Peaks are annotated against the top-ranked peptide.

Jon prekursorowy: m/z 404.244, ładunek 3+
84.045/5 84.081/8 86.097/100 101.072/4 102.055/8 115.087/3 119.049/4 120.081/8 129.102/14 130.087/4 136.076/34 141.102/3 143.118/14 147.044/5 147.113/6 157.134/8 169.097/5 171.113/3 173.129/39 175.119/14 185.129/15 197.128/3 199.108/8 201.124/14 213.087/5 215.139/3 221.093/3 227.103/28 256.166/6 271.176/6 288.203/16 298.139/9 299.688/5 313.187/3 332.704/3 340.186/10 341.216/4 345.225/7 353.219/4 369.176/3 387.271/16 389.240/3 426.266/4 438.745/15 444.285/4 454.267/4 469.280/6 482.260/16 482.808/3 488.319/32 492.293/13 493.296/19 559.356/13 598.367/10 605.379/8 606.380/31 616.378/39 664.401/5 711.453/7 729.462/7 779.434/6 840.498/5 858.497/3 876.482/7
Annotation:
imm(E-H2O) 84.045
imm(L/I) 86.097
imm(E) 102.055
internal AP-CO 141.102
internal LG-CO 143.118
a2 157.134
internal AP 169.097
internal LG 171.113
internal TV-CO 173.129
y1 175.119
b2 185.129
internal PE-CO 199.108
internal TV 201.124
internal PE 227.103
b3 256.166
y2-NH3 271.176
y2 288.203
internal APE 298.139
y6-H2O(2+) 299.688
internal PEL 340.186
b4 353.219
internal AAPE 369.176
y3 387.271
a5 454.267
y9-H2O(2+) 469.280
b5 482.260
y4 488.319
y5 559.356
y6-H2O 598.367
y6 616.378
y7-H2O 711.453
y7 729.462
y8-H2O 840.498
y8 858.497
Best candidate: IAAPELGATVIR
ID confidence: high
Also possible: none
PTMs: none
Neutral mass: 1209.710 Da
Order taken from the database: I1-A2

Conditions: The biological source of the sample is Burkholderia sp. H5.7(2011). Sample details: strain: SRS-46; genome: SAMN08567954; material: cells; treatment: untreated (no uranium); dose: 0 µM uranium; time: 1 day; medium: 4 M medium with 0.04% yeast extract. Digestion enzyme: trypsin. The peptides were measured on Q Exactive.